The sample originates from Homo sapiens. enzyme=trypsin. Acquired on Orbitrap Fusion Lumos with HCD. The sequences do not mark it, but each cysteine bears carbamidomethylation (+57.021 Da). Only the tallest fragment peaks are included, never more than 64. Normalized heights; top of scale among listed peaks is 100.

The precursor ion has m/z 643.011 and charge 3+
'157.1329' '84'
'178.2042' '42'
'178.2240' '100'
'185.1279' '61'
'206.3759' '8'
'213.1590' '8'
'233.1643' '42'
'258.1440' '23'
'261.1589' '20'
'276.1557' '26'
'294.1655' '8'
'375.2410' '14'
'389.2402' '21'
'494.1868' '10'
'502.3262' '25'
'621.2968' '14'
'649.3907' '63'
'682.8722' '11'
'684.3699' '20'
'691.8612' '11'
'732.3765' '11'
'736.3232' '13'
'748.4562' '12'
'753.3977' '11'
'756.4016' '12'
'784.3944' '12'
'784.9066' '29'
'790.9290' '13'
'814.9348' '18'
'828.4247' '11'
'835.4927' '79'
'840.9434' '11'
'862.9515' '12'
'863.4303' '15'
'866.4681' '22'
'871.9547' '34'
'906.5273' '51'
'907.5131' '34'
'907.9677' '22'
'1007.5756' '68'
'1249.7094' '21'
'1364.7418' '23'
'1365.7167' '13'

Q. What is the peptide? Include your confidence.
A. LASGSFDK(gg)TASVFLLEK - 0.99

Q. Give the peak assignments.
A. y2 (276.1557); y3 (389.2402); y4 (502.3262); y5 (649.3907); y6 (748.4562); y7 (835.4927); y8 (906.5273); y9 (1007.5756); y10 (1249.7094); y11 (1364.7418); y11++ (682.8722); y12++ (756.4016); y14++ (828.4247); y15++ (871.9547); b2 (185.1279); y2-H2O (258.1440); y13-H2O++ (790.9290); y15-H2O++ (862.9515); y15-NH3++ (863.4303); a2 (157.1329); int. FL-CO (233.1643); int. FL (261.1589)

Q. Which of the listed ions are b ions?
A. b2.

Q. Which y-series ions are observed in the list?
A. y2, y3, y4, y5, y6, y7, y8, y9, y10, y11, y12, y14 and y15.